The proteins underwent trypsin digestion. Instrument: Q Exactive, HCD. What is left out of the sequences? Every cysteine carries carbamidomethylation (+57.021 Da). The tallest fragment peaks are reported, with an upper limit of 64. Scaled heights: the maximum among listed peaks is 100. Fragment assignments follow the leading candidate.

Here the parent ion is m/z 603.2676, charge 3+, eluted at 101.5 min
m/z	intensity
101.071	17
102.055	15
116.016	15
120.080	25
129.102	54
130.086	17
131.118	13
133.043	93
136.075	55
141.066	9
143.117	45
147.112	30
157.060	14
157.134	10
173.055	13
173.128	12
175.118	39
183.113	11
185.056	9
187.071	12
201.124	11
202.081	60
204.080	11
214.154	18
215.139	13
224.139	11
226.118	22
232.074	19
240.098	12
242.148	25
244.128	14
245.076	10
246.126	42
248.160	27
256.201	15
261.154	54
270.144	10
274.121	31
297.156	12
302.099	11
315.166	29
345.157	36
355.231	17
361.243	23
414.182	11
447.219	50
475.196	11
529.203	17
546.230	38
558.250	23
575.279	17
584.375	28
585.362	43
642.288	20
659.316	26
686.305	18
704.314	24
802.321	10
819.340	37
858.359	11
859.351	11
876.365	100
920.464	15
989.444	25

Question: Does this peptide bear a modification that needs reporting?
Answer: No.

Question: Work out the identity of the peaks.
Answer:
| m/z | ion |
|---|---|
| 147.112 | y1 +K |
| 261.154 | y2 +N |
| 447.219 | y4 +GE |
| 575.279 | y5 +Q |
| 704.314 | y6 +E |
| 876.365 | y8 +GD |
| 202.081 | b2 +SN |
| 315.166 | b3 +L |
| 475.196 | b4 +C |
| 546.230 | b5 +A |
| 659.316 | b6 +L |
| 819.340 | b7 +C |
| 989.444 | b9 +IG |
| 129.102 | y1-18 |
| 130.086 | y1-17 |
| 244.128 | y2-17 |
| 558.250 | y5-17 |
| 686.305 | y6-18 |
| 858.359 | y8-18 |
| 859.351 | y8-17 |
| 185.056 | b2-17 |
| 297.156 | b3-18 |
| 529.203 | b5-17 |
| 642.288 | b6-17 |
| 802.321 | b7-17 |
| 173.055 | GD internal |
| 187.071 | GE internal |
| 204.080 | CA-28 internal |
| 232.074 | CA internal |
| 245.076 | DE internal |
| 246.126 | LC-28 internal |
| 274.121 | LC internal |
| 302.099 | GDE internal |
| 345.157 | LCA internal |
| 101.071 | immonium Q |
| 102.055 | immonium E |
| 133.043 | immonium C(cam) |

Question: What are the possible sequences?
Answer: SNLCALCIGDEQGENK
Probability correct: 0.99